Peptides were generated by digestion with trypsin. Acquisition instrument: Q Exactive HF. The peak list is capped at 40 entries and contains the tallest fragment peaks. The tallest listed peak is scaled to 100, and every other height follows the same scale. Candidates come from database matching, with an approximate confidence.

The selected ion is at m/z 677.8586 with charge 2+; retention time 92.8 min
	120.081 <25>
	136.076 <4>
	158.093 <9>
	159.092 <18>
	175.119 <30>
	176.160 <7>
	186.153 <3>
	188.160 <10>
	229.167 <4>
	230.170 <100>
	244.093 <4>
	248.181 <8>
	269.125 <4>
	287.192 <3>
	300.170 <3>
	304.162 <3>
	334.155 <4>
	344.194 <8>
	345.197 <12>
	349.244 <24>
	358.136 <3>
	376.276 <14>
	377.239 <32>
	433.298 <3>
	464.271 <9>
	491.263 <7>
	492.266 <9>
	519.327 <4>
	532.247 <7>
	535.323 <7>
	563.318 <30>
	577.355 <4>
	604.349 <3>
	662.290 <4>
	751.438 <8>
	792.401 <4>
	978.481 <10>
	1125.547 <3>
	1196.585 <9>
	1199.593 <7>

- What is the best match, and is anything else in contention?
  [TMT6plex]-FWLFGGNER (prob. 98%)

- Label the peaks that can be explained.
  {"whole tag": 230.170, "b1": 377.239, "y1": 175.119, "b2": 563.318, "imm(F)": 120.081, "a1": 349.244, "imm(W)": 159.092, "y8": 978.481, "y1-NH3": 158.093, "y5": 532.247, "a2": 535.323, "y7": 792.401, "y6-NH3": 662.290, "int NE": 244.093, "y2": 304.162, "int GGNE": 358.136, "int WL": 300.170}